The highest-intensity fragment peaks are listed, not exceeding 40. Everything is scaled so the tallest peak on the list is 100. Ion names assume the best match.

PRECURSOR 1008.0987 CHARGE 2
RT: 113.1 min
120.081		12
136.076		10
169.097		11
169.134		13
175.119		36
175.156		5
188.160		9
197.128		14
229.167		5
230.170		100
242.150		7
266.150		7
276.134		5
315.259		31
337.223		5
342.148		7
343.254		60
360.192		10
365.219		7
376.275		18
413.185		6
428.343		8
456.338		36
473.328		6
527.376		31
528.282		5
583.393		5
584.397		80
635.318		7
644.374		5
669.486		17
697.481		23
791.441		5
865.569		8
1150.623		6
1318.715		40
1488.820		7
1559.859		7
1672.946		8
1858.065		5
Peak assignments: tag ion 230.170, b4 584.397, b1 343.254, y12 1318.715, b2 456.338, y1 175.119, a1 315.259, b3 527.376, b5 697.481, a5 669.486, int(PV) 197.128, int(PV-CO) 169.134, Imm-F 120.081, int(PA) 169.097, int(PVY) 360.192, Imm-Y 136.076, a2 428.343, y16 1672.946, b7 865.569, int(PAPV) 365.219, y14 1488.820, y15 1559.859, int(LAG) 242.150, int(PVYFGA) 635.318, int(PAP) 266.150, y10 1150.623, int(PAPVY) 528.282, y6 644.374, int(FGA) 276.134, y7 791.441
Sequence: [TMT6plex]-LLAGIPAPVYFGALIDR, 99%
Elemental formula: C94[13C]4H156N21[15N]O23
Calculated monoisotopic mass: 2014.1818 Da
Cleavages seen: 9 of 16
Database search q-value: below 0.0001
From protein: Solute carrier organic anion transporter family member 1A1 (Slco1a1, Q9QXZ6)
Protein's organism: Mus musculus
Measured neutral mass: 2014.183 Da
Residues the ladder does not order: P6-A7, P8-Y10, G12-D16

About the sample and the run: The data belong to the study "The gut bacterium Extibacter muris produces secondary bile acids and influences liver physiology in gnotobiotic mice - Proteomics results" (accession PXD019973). The origin of the sample is Mus musculus. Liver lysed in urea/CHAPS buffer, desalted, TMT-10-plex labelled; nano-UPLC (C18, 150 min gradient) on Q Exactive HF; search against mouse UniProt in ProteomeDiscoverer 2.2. Sample conditions: material: liver. The proteins had been digested by trypsin. The instrument used was Q Exactive HF.